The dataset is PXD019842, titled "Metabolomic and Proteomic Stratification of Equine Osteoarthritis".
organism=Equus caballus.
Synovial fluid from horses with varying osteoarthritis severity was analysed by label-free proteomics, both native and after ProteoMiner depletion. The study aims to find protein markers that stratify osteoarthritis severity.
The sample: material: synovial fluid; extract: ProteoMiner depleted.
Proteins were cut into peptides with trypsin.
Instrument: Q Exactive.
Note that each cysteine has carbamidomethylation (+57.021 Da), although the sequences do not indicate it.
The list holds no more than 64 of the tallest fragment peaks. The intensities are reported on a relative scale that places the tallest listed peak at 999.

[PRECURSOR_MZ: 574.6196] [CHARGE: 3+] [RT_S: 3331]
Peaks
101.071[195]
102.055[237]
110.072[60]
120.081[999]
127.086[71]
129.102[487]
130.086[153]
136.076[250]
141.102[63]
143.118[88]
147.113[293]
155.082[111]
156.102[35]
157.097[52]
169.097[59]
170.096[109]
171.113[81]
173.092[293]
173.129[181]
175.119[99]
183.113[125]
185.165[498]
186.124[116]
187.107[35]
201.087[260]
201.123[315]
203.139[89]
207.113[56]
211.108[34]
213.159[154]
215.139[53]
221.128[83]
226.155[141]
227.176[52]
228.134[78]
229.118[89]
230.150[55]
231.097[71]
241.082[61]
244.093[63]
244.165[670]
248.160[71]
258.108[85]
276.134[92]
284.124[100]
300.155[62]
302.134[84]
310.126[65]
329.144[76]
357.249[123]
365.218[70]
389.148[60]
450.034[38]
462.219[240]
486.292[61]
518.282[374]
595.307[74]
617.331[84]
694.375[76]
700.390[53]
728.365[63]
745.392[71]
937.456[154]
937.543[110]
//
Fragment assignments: 147.113 = y1+ +K; 244.165 = y2+ +P; 357.249 = y3+ +L; 486.292 = y4+ +E; 617.331 = y5+ +M; 745.392 = y6+ +Q; 201.087 = b2+ +AE; 302.134 = b3+ +T; 129.102 = y1-H2O+; 130.086 = y1-NH3+; 226.155 = y2-H2O+; 728.365 = y6-NH3+; 284.124 = b3-H2O+; 173.092 = a2+; 329.144 = int(QEA); 389.148 = int(QME); 101.071 = immonium Q; 102.055 = immonium E; 120.081 = immonium F
Ranking:
1. AETVQEATFQMELPK, probability 0.99
Precursor mass error: +1.6 ppm; Cleavages seen: 8 of 14; Neutral mass: 1720.837 Da